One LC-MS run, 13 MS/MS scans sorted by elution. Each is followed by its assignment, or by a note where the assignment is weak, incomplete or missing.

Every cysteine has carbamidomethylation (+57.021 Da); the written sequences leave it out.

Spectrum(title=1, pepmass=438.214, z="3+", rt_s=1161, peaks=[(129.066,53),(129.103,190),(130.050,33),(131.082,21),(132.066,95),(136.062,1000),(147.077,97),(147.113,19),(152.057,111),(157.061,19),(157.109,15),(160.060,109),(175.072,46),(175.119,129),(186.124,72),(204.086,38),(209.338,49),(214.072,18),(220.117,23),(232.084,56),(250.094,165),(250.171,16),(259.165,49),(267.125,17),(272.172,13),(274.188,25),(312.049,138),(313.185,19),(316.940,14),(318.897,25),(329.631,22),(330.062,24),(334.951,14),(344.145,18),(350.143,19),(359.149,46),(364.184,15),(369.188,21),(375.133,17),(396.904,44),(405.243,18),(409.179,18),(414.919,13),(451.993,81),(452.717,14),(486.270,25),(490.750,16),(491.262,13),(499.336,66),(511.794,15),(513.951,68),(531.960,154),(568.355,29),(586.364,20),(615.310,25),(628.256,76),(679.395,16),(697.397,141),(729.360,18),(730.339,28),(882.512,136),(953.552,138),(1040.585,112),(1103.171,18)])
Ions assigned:
175.119,y1+
274.188,y2+
499.336,y4+
250.171,y4++
490.750,y8++
175.072,b2+
157.109,y1-H2O+
568.355,y5-H3PO4+
697.397,y6-H3PO4+
882.512,y8-H3PO4+
953.552,y9-H3PO4+
1040.585,y10-H3PO4+
157.061,b2-H2O+
147.077,a2+
Interpretation: SSSAGKES(ph)PKVR
How sure: 0.98
Next best: none in contention
Calculated mass: 1311.6184 Da
Matched intensity: 24%
Species: Mus musculus

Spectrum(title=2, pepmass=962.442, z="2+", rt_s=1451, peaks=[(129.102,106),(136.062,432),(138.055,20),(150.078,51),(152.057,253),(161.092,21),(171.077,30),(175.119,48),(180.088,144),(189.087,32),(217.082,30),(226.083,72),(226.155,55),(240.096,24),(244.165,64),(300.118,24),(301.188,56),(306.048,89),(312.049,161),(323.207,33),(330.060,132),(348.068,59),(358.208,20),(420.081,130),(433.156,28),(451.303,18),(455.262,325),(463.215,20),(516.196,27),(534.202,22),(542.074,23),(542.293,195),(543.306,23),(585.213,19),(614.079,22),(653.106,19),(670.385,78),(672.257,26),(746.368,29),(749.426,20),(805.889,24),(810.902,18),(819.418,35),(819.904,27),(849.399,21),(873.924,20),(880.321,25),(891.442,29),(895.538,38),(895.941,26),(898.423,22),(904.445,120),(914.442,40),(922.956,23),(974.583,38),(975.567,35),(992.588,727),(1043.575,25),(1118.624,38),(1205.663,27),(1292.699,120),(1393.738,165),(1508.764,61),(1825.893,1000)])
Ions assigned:
244.165,y2+
301.188,y3+
358.208,y4+
455.262,y5+
542.293,y6+
670.385,y7+
895.538,y9+
992.588,y10+
746.368,y15++
189.087,b2+
433.156,b4+
534.202,b5+
129.102,y1-H2O+
226.155,y2-H2O+
974.583,y10-H2O+
975.567,y10-NH3+
1118.624,y12-H3PO4+
1205.663,y13-H3PO4+
1292.699,y14-H3PO4+
1393.738,y15-H3PO4+
1508.764,y16-H3PO4+
819.418,y17-H3PO4++
171.077,b2-H2O+
300.118,b3-H2O+
516.196,b5-H2O+
161.092,a2+
323.207,int PPK
451.303,int PPKK
Interpretation: TSEDTSSGS(ph)PPKKSPGGPK
How sure: 0.80
Next best: TSEDTSS(ph)GSPPKKSPGGPK [0.15]; TSEDTS(ph)SGSPPKKSPGGPK [0.05]
Same sequence; the site is what is uncertain.
Species: Mus musculus

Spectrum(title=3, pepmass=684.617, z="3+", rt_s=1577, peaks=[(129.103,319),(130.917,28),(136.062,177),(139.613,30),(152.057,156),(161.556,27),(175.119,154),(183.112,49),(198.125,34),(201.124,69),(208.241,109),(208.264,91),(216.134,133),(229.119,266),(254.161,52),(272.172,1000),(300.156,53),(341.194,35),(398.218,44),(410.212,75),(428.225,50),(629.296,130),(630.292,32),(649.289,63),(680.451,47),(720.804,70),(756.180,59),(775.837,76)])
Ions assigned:
175.119,y1+
272.172,y2+
229.119,b2+
300.156,b3+
254.161,y2-H2O+
341.194,y3-H3PO4+
428.225,y4-H3PO4+
629.296,y6-H3PO4+
201.124,a2+
198.125,int SK-H2O
216.134,int SK
Interpretation: IDASKNEEDEGHSNSS(ph)PR
How sure: 0.90
Next best: none in contention
Calculated mass: 2050.8229 Da
Matched intensity: 58%
Species: Mus musculus

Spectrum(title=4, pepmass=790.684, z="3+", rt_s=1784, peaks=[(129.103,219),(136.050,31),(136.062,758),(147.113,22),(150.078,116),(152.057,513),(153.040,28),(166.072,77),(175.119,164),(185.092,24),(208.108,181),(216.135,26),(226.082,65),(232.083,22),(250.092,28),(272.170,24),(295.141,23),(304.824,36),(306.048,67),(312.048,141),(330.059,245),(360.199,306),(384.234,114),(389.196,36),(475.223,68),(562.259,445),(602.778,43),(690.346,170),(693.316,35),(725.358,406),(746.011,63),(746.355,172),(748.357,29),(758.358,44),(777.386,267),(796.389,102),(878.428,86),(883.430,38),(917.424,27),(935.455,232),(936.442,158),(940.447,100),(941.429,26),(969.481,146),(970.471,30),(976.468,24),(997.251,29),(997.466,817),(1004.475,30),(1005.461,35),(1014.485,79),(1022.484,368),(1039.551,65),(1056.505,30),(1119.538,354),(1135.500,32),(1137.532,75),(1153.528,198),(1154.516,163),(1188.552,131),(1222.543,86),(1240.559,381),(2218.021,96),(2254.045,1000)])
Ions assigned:
175.119,y1+
360.199,y3+
475.223,y4+
562.259,y5+
690.346,y6+
777.386,y7+
389.196,y7++
878.428,y8+
935.455,y9+
1022.484,y10+
1119.538,y11+
384.234,b3+
725.358,b6+
796.389,b7+
883.430,b8+
940.447,b9+
997.466,b10+
1004.475,y10-H2O+
1005.461,y10-NH3+
1188.552,y12-H3PO4+
1153.528,b12-H3PO4+
969.481,a10+
185.092,int PS
216.135,int SK
Interpretation: VQRPEDASGGSS(ph)PSGTSKSDANR
How sure: 0.90
Next best: VQRPEDASGGS(ph)SPSGTSKSDANR [0.05]
Same sequence; the site is what is uncertain.
Calculated mass: 2369.0245 Da
Matched intensity: 47%
Species: Mus musculus

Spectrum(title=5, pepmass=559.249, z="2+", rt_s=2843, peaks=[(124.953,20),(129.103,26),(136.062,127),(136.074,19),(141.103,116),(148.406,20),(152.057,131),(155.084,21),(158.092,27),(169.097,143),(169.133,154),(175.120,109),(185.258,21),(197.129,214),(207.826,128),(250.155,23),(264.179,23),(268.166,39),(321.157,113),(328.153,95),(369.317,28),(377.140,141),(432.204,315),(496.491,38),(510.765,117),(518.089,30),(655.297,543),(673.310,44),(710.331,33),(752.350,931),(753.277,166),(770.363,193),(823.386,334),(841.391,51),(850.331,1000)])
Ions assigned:
175.120,y1+
432.204,y3+
753.277,y6+
377.140,y6++
850.331,y7+
197.129,b2+
268.166,b3+
158.092,y1-NH3+
655.297,y6-H3PO4+
328.153,y6-H3PO4++
752.350,y7-H3PO4+
823.386,y8-H3PO4+
250.155,b3-H2O+
169.133,a2+
141.103,int PA-CO
169.097,int PA
Interpretation: VPAPPGS(ph)PCR
How sure: 0.99
Next best: none in contention
Calculated mass: 1116.4787 Da
Matched intensity: 79%
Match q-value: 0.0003
Species: Mus musculus

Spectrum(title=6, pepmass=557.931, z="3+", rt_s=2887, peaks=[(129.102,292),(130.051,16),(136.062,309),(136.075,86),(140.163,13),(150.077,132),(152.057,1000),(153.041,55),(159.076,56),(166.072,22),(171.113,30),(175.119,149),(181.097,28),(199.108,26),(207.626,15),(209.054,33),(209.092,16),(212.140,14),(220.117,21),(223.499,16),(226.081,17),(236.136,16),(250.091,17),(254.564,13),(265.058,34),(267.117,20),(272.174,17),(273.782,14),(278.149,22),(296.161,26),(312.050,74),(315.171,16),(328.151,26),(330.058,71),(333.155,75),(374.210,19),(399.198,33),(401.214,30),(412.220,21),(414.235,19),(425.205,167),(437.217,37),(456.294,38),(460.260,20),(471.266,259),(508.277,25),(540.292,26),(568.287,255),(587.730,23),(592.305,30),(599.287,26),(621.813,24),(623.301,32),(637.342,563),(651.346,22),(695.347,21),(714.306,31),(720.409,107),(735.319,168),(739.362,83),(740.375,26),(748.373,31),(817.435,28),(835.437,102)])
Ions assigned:
175.119,y1+
374.210,y3+
471.266,y4+
236.136,y4++
735.319,y6+
315.171,b3+
412.220,b4+
739.362,b7+
540.292,y5-H3PO4+
637.342,y6-H3PO4+
835.437,y8-H3PO4+
592.305,b6-H2O+
159.076,a2+
278.149,int PPT-H2O
296.161,int PPT
328.151,int PTE
425.205,int PPTE
623.301,int PPTEPT
Interpretation: DAKPPTEPTPS(ph)PQAR
How sure: 0.99
Next best: none in contention
Calculated mass: 1670.7665 Da
Matched intensity: 35%
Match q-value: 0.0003
Species: Mus musculus

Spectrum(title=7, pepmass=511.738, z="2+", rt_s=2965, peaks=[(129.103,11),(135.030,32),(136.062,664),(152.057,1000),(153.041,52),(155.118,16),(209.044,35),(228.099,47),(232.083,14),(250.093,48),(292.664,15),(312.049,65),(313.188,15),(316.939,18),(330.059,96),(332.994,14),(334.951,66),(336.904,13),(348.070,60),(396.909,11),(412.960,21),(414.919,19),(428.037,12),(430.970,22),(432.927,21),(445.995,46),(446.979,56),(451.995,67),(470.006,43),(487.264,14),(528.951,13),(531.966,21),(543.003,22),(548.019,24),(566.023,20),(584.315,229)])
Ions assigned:
487.264,y4+
584.315,y5+
292.664,y5++
228.099,b3-H3PO4+
Interpretation: TGS(ph)LPSQPR
How sure: 0.65
Next best: T(ph)GSLPSQPR [0.20]
Same sequence; the site is what is uncertain.
Species: Mus musculus

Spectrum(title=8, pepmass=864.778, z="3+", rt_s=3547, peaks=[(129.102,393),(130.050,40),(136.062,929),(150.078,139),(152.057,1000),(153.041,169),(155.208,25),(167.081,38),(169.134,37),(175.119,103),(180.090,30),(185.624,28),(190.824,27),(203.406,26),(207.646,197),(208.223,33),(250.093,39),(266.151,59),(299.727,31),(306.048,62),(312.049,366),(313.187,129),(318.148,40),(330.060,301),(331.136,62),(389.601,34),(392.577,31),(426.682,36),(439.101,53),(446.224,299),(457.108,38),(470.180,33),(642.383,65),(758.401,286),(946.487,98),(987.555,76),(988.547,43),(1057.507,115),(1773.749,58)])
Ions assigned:
446.224,y4+
758.401,y7+
946.487,y9+
129.102,b2++
642.383,b5+
987.555,b8+
1057.507,y10-NH3+
313.187,b5-NH3++
Interpretation: KKEQKPFTPAS(ph)PVQSTPSKPSDK
How sure: 0.85
Next best: something else [0.15]
Calculated mass: 2591.2996 Da
Matched intensity: 26%
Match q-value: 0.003
Species: Mus musculus

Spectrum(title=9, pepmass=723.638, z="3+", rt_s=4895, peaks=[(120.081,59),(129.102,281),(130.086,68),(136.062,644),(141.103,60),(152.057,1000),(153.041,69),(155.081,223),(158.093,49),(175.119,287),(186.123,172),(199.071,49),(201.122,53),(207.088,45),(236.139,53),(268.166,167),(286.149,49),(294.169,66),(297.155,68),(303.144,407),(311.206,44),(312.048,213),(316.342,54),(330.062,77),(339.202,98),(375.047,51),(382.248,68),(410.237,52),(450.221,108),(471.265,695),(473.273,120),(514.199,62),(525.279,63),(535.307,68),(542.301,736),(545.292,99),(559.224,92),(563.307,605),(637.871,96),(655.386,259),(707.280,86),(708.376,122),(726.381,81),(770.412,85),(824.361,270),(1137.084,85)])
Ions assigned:
175.119,y1+
471.265,y4+
236.139,y4++
542.301,y5+
655.386,y6+
770.412,y7+
294.169,b2+
158.093,y1-NH3+
286.149,y2-NH3+
525.279,y5-NH3+
450.221,b4-H3PO4+
563.307,b5-H3PO4+
297.155,int PAQ
Interpretation: RHSS(ph)LPTES(ph)DEDIAPAQR
How sure: 0.35
Next best: RHS(ph)SLPTES(ph)DEDIAPAQR [0.20]; RHSS(ph)LPT(ph)ESDEDIAPAQR [0.15]; RHS(ph)SLPT(ph)ESDEDIAPAQR [0.15]
Same sequence; the site is what is uncertain.
Species: Mus musculus

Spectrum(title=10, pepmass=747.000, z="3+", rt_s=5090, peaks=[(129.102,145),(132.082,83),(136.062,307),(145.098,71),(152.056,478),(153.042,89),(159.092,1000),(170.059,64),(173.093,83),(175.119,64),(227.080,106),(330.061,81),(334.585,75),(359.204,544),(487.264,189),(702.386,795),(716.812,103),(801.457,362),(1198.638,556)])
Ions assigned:
175.119,y1+
359.204,y3+
487.264,y4+
702.386,y6+
801.457,y7+
1198.638,y11+
173.093,b2+
145.098,a2+
159.092,imm(W)
Interpretation: ATWGDGGDNS(ph)PSNVVSKQPSR
How sure: 0.85
Next best: something else [0.15]
Calculated mass: 2237.9703 Da
Matched intensity: 71%
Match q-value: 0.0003
Species: Mus musculus

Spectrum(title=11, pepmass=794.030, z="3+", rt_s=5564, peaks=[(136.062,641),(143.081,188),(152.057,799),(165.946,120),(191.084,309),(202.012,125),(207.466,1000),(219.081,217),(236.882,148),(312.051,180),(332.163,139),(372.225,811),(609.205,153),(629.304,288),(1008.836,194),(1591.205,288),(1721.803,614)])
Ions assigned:
372.225,y3+
629.304,y5+
219.081,b2+
332.163,b3+
1721.803,y16-H3PO4+
191.084,a2+
Interpretation: SMLQTPPDQNLSGSKS(ph)PCPQK
How sure: 0.60
Next best: SMLQTPPDQNLS(ph)GSKSPCPQK [0.10]; SMLQTPPDQNLSGS(ph)KSPCPQK [0.10]; SMLQT(ph)PPDQNLSGSKSPCPQK [0.05]
Same sequence; the site is what is uncertain.
Species: Mus musculus

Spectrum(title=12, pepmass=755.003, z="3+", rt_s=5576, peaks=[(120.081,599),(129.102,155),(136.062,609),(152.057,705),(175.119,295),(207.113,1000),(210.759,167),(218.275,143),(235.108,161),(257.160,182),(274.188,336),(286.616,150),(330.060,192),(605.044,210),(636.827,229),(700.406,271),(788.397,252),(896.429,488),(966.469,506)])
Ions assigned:
175.119,y1+
274.188,y2+
700.406,y6+
636.827,y11++
788.397,y14++
235.108,b2+
257.160,y2-NH3+
207.113,a2+
120.081,imm(F)
Interpretation: SFS(ph)ASQSTDREEASPVTEVR
How sure: 0.40
Next best: SFSAS(ph)QSTDREEASPVTEVR [0.30]; SFSASQSTDREEAS(ph)PVTEVR [0.10]; something else [0.20]
Same sequence; the site is what is uncertain.

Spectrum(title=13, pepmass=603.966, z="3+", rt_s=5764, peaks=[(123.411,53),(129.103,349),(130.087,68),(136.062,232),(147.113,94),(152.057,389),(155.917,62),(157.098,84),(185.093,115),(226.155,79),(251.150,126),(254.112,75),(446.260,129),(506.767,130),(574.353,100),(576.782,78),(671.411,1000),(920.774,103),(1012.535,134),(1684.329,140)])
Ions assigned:
147.113,y1+
446.260,y4+
574.353,y5+
671.411,y6+
1012.535,y9+
506.767,y9++
185.093,b2+
129.103,y1-H2O+
130.087,y1-NH3+
254.112,b3-H3PO4+
157.098,a2+
226.155,int PK
251.150,int HL
Interpretation: SPS(ph)PVHLPEDPKVAEK
How sure: 0.80
Next best: S(ph)PSPVHLPEDPKVAEK [0.10]
Same sequence; the site is what is uncertain.
Species: Mus musculus

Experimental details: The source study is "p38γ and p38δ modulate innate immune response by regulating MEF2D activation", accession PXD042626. The material is from Mus musculus. The study asks which substrates the alternative p38 kinases p38γ and p38δ phosphorylate in LPS-stimulated macrophages, using mice expressing kinase-inactive p38γ and lacking p38δ (KIKO), double knockout mice and wild type. Peritoneal macrophages, unstimulated or LPS-stimulated, were compared by phosphoproteomics in triplicate. Enzymatic digestion was performed using trypsin. For these measurements the instrument was Q Exactive HF.